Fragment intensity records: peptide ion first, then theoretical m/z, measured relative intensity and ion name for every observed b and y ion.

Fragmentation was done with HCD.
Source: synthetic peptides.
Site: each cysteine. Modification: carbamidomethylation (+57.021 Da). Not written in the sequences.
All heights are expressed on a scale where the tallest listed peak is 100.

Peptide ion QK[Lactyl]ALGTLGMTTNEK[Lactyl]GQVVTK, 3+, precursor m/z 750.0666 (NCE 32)
> 147.11 81 = y1
> 248.16 100 = y2
> 257.16 1 = b4^2+
> 336.19 4 = b6^2+
> 347.23 67 = y3
> 416.25 1 = y7^2+
> 421.24 26 = b8^2+
> 446.30 23 = y4
> 486.76 5 = b9^2+
> 513.30 24 = b4
> 537.29 22 = b10^2+
> 537.79 16 = y9^2+
> 570.32 7 = b5
> 574.36 9 = y5
> 631.38 84 = y6
> 671.37 45 = b6
> 704.36 3 = y12^2+
> 732.87 4 = y13^2+
> 784.46 19 = b7
> 789.41 9 = y14^2+
> 831.49 30 = y7
> 841.48 44 = b8
> 960.54 20 = y8
> 972.52 2 = b9
> 1074.58 86 = y9
> 1174.61 2 = b11
> 1175.63 20 = y10
> 1276.67 11 = y11
> 1417.70 8 = b13

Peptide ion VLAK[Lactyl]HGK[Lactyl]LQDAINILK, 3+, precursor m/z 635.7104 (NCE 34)
> 147.11 97 = y1
> 187.14 14 = y3^2+
> 213.16 97 = b2
> 244.17 12 = y4^2+
> 260.20 85 = y2
> 373.28 22 = y3
> 439.76 32 = b7^2+
> 487.32 41 = y4
> 600.41 32 = y5
> 653.36 12 = b11^2+
> 671.45 51 = y6
> 678.39 15 = b6
> 711.41 84 = y12^2+
> 786.47 100 = y7
> 811.47 21 = y13^2+
> 846.99 65 = y14^2+
> 878.51 63 = b7
> 903.53 51 = y15^2+
> 914.53 53 = y8
> 991.59 40 = b8
> 1027.61 39 = y9
> 1284.75 53 = y11
> 1421.81 20 = y12

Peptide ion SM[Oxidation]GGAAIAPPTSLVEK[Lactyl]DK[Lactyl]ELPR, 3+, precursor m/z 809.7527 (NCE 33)
> 175.12 28 = y1
> 235.07 9 = b2
> 272.17 100 = y2
> 385.26 29 = y3
> 420.15 8 = b5
> 491.19 17 = b6
> 514.30 19 = y4
> 515.28 2 = y7^2+
> 604.28 15 = b7
> 675.31 41 = b8
> 714.41 34 = y5
> 772.37 6 = b9
> 779.92 2 = y12^2+
> 828.45 4 = y13^2+
> 829.44 51 = y6
> 876.97 56 = y14^2+
> 1004.55 4 = y17^2+
> 1029.56 41 = y7
> 1057.50 9 = b12
> 1158.60 82 = y8
> 1170.58 8 = b13
> 1257.67 44 = y9
> 1269.65 3 = b14
> 1457.78 7 = y11
> 1558.83 4 = y12
> 1655.89 11 = y13
> 1752.94 4 = y14

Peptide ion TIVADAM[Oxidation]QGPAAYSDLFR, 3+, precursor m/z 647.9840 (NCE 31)
> 175.12 30 = y1
> 215.14 100 = b2
> 314.21 25 = b3
> 322.19 10 = y2
> 385.24 3 = b4
> 400.70 2 = y6^2+
> 435.27 17 = y3
> 500.27 10 = b5
> 520.26 11 = y9^2+
> 548.77 2 = y10^2+
> 550.30 16 = y4
> 571.31 3 = b6
> 637.33 42 = y5
> 686.32 1 = y12^2+
> 718.34 7 = b7
> 721.84 1 = y13^2+
> 779.35 2 = y14^2+
> 800.39 69 = y6
> 846.40 2 = b8
> 864.41 3 = y16^2+
> 871.43 44 = y7
> 903.42 20 = b9
> 942.47 12 = y8
> 1039.52 43 = y9
> 1071.51 1 = b11
> 1096.54 39 = y10
> 1142.55 1 = b12
> 1224.60 7 = y11

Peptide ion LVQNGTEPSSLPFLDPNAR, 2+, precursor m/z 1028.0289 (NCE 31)
> 175.12 14 = y1
> 213.16 11 = b2
> 246.16 1 = y2
> 341.22 11 = b3
> 360.20 3 = y3
> 455.26 1 = b4
> 457.25 100 = y4
> 565.30 1 = y10^2+
> 572.28 20 = y5
> 657.35 8 = y12^2+
> 685.36 5 = y6
> 721.87 1 = y13^2+
> 772.39 1 = y14^2+
> 832.43 7 = y7
> 857.92 1 = y16^2+
> 921.95 1 = y17^2+
> 929.48 56 = y8
> 1013.49 2 = b10
> 1042.57 7 = y9
> 1129.60 8 = y10
> 1216.63 5 = y11
> 1313.68 90 = y12
> 1442.73 16 = y13
> 1543.78 4 = y14
> 1600.80 8 = y15
> 1695.86 1 = b16

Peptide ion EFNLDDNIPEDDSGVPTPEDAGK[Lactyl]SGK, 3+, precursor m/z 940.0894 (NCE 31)
> 147.11 38 = y1
> 204.13 2 = y2
> 277.12 6 = b2
> 291.17 15 = y3
> 310.17 34 = y6^2+
> 391.16 10 = b3
> 480.74 56 = y9^2+
> 491.28 3 = y4
> 504.25 8 = b4
> 531.26 15 = y10^2+
> 548.30 19 = y5
> 579.79 25 = y11^2+
> 619.27 5 = b5
> 619.34 32 = y6
> 734.30 21 = b6
> 816.37 1 = y16^2+
> 848.34 15 = b7
> 863.41 8 = y8
> 929.42 5 = y18^2+
> 960.46 61 = y9
> 961.43 76 = b8
> 1061.51 21 = y10
> 1158.56 100 = y11
> 1264.55 8 = b23^2+
> 1401.69 5 = y14
> 1660.70 3 = b15

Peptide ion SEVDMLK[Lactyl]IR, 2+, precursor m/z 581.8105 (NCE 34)
> 175.12 27 = y1
> 217.08 86 = b2
> 288.20 12 = y2
> 316.15 6 = b3
> 366.73 1 = y5^2+
> 431.18 6 = b4
> 488.32 36 = y3
> 562.22 1 = b5
> 601.40 40 = y4
> 732.44 53 = y5
> 847.47 100 = y6
> 946.54 63 = y7
> 1075.58 1 = y8

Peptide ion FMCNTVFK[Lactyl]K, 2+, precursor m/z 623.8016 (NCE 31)
> 147.11 100 = y1
> 279.12 21 = b2
> 297.19 1 = y4^2+
> 347.23 37 = y2
> 484.75 13 = y7^2+
> 494.30 42 = y3
> 593.37 15 = y4
> 694.41 20 = y5
> 808.46 32 = y6

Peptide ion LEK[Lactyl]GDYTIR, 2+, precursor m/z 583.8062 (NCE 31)
> 175.12 43 = y1
> 243.13 14 = b2
> 288.20 5 = y2
> 389.25 8 = y3
> 440.21 96 = b7^2+
> 443.25 2 = b3
> 462.74 9 = y7^2+
> 527.26 1 = y8^2+
> 552.31 18 = y4
> 615.30 1 = b5
> 667.34 9 = y5
> 724.36 46 = y6
> 879.41 100 = b7
> 924.48 30 = y7
> 992.49 1 = b8
> 1053.52 11 = y8

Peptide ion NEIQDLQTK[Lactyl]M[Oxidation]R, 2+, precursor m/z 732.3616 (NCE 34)
> 175.12 47 = y1
> 244.09 100 = b2
> 357.18 49 = b3
> 522.27 10 = y3
> 623.32 29 = y4
> 751.38 23 = y5
> 864.46 26 = y6
> 979.49 37 = y7
> 1107.55 50 = y8
> 1220.63 21 = y9

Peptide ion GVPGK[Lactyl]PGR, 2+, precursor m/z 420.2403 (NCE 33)
> 157.10 6 = b2
> 175.12 18 = y1
> 232.14 1 = y2
> 265.16 3 = y4^2+
> 293.67 1 = y5^2+
> 329.19 51 = y3
> 333.18 1 = b7^2+
> 342.20 100 = y6^2+
> 529.31 17 = y4
> 586.33 83 = y5
> 665.36 1 = b7
> 683.38 56 = y6

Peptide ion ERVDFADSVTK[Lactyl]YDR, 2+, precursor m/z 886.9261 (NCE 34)
> 175.12 100 = y1
> 286.15 15 = b2
> 453.21 8 = y3
> 500.25 56 = b4
> 754.37 9 = y5
> 822.40 29 = y13^2+
> 833.38 61 = b7
> 853.44 26 = y6
> 940.47 71 = y7
> 1120.53 10 = b10
> 1126.54 20 = y9
> 1273.61 48 = y10
> 1320.64 13 = b11
> 1388.63 20 = y11
> 1487.70 21 = y12
> 1598.73 28 = b13

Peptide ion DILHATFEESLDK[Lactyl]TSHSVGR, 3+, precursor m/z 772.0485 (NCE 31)
> 175.12 70 = y1
> 229.12 93 = b2
> 232.14 43 = y2
> 240.13 19 = b4^2+
> 278.15 12 = y5^2+
> 321.67 5 = y6^2+
> 331.21 15 = y3
> 418.24 39 = y4
> 472.25 42 = y8^2+
> 479.26 70 = b4
> 528.75 5 = b9^2+
> 529.76 23 = y9^2+
> 550.30 36 = b5
> 572.27 19 = b10^2+
> 629.82 13 = y11^2+
> 642.33 74 = y6
> 651.35 26 = b6
> 686.33 8 = b12^2+
> 694.34 16 = y12^2+
> 743.38 62 = y7
> 758.87 21 = y13^2+
> 786.38 3 = b13^2+
> 832.40 100 = y14^2+
> 836.91 8 = b14^2+
> 882.92 23 = y15^2+
> 918.44 33 = y16^2+
> 927.46 26 = b8
> 943.50 21 = y8
> 948.95 3 = b16^2+
> 986.97 30 = y17^2+
> 992.47 6 = b17^2+
> 1042.00 10 = b18^2+
> 1043.51 22 = y18^2+
> 1056.50 4 = b9
> 1058.52 45 = y9
> 1070.51 11 = b19^2+
> 1143.53 26 = b10
> 1256.62 5 = b11
> 1258.64 17 = y11
> 1371.64 5 = b12
> 1387.68 10 = y12
> 1516.72 13 = y13